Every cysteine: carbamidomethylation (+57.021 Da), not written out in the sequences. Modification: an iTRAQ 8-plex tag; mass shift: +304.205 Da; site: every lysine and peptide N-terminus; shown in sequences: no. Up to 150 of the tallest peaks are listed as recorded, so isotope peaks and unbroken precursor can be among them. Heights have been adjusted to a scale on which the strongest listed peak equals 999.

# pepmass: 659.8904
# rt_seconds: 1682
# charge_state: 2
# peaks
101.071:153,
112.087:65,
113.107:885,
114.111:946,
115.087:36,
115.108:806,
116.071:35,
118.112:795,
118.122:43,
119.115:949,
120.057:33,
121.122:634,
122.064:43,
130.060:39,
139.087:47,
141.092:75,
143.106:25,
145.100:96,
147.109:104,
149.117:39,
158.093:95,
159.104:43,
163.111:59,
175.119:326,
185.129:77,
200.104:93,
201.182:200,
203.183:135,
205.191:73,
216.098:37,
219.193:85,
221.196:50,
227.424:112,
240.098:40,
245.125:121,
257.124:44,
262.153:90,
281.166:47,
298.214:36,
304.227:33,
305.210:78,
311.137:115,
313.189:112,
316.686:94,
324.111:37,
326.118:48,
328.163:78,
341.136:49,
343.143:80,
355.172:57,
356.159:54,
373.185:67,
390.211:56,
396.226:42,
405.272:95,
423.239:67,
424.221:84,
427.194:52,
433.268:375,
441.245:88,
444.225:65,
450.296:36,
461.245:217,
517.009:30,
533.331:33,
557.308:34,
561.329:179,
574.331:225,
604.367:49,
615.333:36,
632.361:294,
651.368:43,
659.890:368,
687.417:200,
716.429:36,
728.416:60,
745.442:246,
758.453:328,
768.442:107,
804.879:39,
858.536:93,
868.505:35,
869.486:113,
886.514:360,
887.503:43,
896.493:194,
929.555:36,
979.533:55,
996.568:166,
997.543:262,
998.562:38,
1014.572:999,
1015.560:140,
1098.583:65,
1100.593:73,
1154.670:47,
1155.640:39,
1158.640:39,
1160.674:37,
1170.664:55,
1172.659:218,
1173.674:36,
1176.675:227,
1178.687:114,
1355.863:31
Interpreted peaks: y1 +R (175.119); y2 +S (262.153); y3 +Q (390.211); y4 +A (461.245); y5 +I (574.331); y6 +L (687.417); y7 +A (758.453); y8 +Q (886.514); b1 +Q (433.268); b2 +Q (561.329); b3 +A (632.361); b4 +L (745.442); b5 +I (858.536); y1-NH3 (158.093); y2-NH3 (245.125); y3-NH3 (373.185); y4-NH3 (444.225); y5-NH3 (557.308); y8-H2O (868.505); y8-NH3 (869.486); b3-NH3 (615.333); b4-NH3 (728.416); a1 (405.272); a2 (533.331); a3 (604.367); precursor-NH3(2+) (651.368); precursor(2+) (659.890); internal ALI (298.214); internal QAL (313.189); imm. Q (101.071); imm. R-NH3 (112.087); cleaved tag (305.210); tag reporter (113.107); tag reporter (114.111); tag reporter (115.108); tag reporter (118.112); tag reporter (118.122); tag reporter (119.115); tag reporter (121.122)
Interpretation: QQALIAQSR
Certainty: near certain
Elemental formula: C49[13C]7H99N18[15N]O17
Calculated monoisotopic mass: 1317.7672 Da
Precursor error: -0.7 ppm
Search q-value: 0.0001
Observed mass: 1317.766 Da
Order not shown by the fragments: none

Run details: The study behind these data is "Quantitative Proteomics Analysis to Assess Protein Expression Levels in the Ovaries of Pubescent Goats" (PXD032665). Taxon: Capra hircus. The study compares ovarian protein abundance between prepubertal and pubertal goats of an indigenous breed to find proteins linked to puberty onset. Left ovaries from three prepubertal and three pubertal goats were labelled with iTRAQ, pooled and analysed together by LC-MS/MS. Conditions of this sample: strain: Anhui white goat; material: ovary; itraq mix: prepubertal and pubertal ovaries. Peptides were generated by digestion with trypsin. The data come from Q Exactive HF.